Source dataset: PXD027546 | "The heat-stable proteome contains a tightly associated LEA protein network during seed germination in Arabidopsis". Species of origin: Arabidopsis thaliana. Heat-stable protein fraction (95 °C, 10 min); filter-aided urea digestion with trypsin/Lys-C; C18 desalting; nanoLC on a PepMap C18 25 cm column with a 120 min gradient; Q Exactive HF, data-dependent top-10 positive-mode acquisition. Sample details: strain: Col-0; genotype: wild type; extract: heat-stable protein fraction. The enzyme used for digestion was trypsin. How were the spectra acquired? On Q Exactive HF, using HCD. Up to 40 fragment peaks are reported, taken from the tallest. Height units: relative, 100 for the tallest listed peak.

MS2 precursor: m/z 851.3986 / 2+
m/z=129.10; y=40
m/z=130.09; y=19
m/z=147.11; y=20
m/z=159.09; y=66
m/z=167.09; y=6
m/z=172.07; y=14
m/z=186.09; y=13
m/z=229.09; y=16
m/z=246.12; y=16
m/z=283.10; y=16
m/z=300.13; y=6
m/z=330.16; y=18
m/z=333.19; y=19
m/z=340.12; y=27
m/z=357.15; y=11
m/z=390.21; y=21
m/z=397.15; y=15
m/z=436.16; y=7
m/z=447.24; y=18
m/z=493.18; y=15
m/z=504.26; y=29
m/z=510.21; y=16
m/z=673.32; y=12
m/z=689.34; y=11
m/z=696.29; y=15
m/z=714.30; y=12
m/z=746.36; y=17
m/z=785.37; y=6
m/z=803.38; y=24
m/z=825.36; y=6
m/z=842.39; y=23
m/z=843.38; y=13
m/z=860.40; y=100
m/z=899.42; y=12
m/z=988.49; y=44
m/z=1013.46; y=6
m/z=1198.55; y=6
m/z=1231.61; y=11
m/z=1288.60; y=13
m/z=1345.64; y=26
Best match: GGGGQGGGWKGGGGQGGGWK
Confidence: 0.99
PTMs: none
Chemical formula: C72H104N26O23
Monoisotopic mass: 1700.7768 Da
Cleavages seen: 15 of 19
Neutral mass: 1700.783 Da
Order not fixed by the main ion series: G8-W9, G14-Q15
Annotated peaks: 129.10 -> y(1)-H2O; 130.09 -> y(1)-NH3; 147.11 -> y(1); 159.09 -> imm. W; 172.07 -> b(3); 186.09 -> internal GQ; 229.09 -> b(4); 333.19 -> y(2); 340.12 -> b(5)-NH3; 357.15 -> b(5); 390.21 -> y(3); 397.15 -> b(6)-NH3; 447.24 -> y(4); 504.26 -> y(5); 510.21 -> b(8)-H2O; 673.32 -> y(15)++; 689.34 -> y(7); 696.29 -> b(9)-H2O; 714.30 -> b(9); 746.36 -> y(8); 803.38 -> y(9); 825.36 -> b(10)-NH3; 842.39 -> b(10); 843.38 -> y(10)-NH3; 860.40 -> y(10); 899.42 -> b(11); 988.49 -> y(11); 1013.46 -> b(13); 1198.55 -> b(15); 1231.61 -> y(13); 1288.60 -> y(14); 1345.64 -> y(15)